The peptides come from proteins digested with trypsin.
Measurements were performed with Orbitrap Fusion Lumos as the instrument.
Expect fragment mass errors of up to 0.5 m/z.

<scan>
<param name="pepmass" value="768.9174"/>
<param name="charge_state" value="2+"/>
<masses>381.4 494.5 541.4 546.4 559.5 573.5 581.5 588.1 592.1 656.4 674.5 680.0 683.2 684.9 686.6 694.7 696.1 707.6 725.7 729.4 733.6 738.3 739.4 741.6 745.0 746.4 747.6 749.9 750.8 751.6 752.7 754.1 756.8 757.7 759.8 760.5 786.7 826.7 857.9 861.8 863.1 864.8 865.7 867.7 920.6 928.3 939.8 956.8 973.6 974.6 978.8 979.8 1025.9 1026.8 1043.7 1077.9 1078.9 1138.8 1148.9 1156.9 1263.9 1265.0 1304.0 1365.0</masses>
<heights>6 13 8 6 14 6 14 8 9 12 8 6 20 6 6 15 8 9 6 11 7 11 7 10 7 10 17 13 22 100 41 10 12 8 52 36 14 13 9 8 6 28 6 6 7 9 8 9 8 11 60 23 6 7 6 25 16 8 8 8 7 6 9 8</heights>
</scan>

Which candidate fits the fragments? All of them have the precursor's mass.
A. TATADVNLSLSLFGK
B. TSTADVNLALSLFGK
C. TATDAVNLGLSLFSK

C - TATDAVNLGLSLFSK. b and y ions matched to peaks: 9 for A, 1 for B and 18 for C.

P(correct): 0.99
Marked peaks: 381.4 y3+; 494.5 y4+; 541.4 b6-H2O+; 559.5 b6+; 581.5 y5+; 656.4 b7-NH3+; 683.2 y13++; 694.7 y6+; 733.6 y7-H2O+; 751.6 y7+; 752.7 y7+ isotope; 759.8 prec-H2O++; 786.7 b8+; 826.7 b9-NH3+; 864.8 y8+; 865.7 y8+ isotope; 956.8 b10+; 978.8 y9+; 979.8 y9+ isotope; 1025.9 b11-H2O+; 1026.8 b11-NH3+; 1043.7 b11+; 1077.9 y10+; 1078.9 y10+ isotope; 1138.8 b12-H2O+; 1148.9 y11+; 1156.9 b12+; 1263.9 y12+; 1265.0 y12+ isotope; 1304.0 b13+; 1365.0 y13+